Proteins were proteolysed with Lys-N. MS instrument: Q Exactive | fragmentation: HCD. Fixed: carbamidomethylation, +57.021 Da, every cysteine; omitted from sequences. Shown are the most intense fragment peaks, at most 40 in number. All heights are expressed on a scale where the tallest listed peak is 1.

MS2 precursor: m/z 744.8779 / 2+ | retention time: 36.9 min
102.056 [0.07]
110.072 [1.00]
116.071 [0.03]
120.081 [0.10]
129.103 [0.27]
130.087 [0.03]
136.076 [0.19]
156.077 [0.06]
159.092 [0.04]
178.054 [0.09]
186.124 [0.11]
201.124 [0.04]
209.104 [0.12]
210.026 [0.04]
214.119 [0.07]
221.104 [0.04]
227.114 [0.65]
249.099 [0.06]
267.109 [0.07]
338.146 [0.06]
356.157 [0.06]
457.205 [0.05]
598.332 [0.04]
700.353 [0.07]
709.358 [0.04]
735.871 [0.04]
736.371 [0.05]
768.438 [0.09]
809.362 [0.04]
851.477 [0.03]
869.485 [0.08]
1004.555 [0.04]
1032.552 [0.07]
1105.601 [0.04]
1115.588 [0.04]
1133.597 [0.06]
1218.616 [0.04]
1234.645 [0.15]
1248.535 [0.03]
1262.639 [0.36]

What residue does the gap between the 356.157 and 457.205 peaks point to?
gap=101.048; residue=threonine (T); residue mass=101.048

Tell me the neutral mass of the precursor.
M = (m/z − 1.00728) × 2 = 1487.741 Da.

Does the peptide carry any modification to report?
The answer is no.

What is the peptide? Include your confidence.
NVIRDAVTYTEHA (99%)

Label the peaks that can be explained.
102.056 immonium E | 110.072 immonium H | 136.076 immonium Y | 186.124 a(2) | 201.124 internal VT | 209.104 y(2)-H2O | 214.119 b(2) | 227.114 y(2) | 249.099 internal EH-H2O | 267.109 internal EH | 338.146 y(3)-H2O | 356.157 y(3) | 457.205 y(4) | 598.332 b(5) | 700.353 b(12) 2+ | 735.871 parent-H2O 2+ | 736.371 parent-H2O 2+ iso1 | 768.438 b(7) | 851.477 b(8)-H2O | 869.485 b(8) | 1004.555 a(9) | 1032.552 b(9) | 1105.601 a(10) | 1115.588 b(10)-H2O | 1133.597 b(10) | 1234.645 a(11) | 1262.639 b(11)

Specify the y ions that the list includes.
y2, y3 and y4.

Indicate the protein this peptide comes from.
Histone H4 (A0A1I8JLE2), residues 58 to 70; it is shared, with other genes numbering 2.